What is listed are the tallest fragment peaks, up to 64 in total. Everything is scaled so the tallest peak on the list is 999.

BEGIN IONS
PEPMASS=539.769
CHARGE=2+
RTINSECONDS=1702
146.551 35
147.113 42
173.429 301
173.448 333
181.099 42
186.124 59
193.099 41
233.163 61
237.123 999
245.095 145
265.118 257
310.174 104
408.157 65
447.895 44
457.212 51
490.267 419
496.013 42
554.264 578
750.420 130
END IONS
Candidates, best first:
1) TYFIPM[Oxidation]YK	0.99
Mods: oxidation on M6
Backbone bonds with an ion: 5 of 7
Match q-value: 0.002
Observed mass: 1077.523 Da
Fragment ions:
y1: 147.113
a2: 237.123
internal PM[Oxidation]: 245.095
b2: 265.118
y2: 310.174
internal PM[Oxidation]Y: 408.157
y3: 457.212
y4-CH4SO: 490.267
y4: 554.264
y6-CH4SO: 750.420

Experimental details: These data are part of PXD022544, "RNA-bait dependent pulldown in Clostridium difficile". The biological material was derived from Clostridioides difficile 630. The sample: strain: 630; material: cell lysate; extract: RNA-bait pull-down eluate (streptavidin beads). Protein cleavage by trypsin. The peptide ions were fragmented by HCD; the mass spectrometer was Orbitrap Fusion.